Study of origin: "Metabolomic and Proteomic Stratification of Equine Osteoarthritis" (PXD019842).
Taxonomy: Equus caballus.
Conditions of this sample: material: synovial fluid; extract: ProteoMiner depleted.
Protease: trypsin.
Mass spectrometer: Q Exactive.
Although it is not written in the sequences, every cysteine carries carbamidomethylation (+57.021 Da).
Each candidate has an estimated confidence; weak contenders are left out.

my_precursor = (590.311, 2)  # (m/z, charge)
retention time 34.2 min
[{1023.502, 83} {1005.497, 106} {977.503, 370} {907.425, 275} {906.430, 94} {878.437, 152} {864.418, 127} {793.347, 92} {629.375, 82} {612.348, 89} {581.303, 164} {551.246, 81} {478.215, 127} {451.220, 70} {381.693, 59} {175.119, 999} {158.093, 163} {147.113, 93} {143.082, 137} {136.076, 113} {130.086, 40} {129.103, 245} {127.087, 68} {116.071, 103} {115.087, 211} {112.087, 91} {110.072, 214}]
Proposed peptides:
- AAISGENAGLVR + a sodium ion in place of a proton (+21.982 Da) (site open) - 0.40
- anything else - 0.60
Fragment assignments: y1 = 175.119; y6 = 629.375; b2 = 143.082; b6 = 551.246; b9 = 793.347; b10 = 906.430; b11 = 1005.497; y1-NH3 = 158.093; y6-NH3 = 612.348; y9-NH3 = 907.425; a2 = 115.087; a10 = 878.437; a11 = 977.503; parent-H2O 2+ = 581.303; R-NH3 immonium = 112.087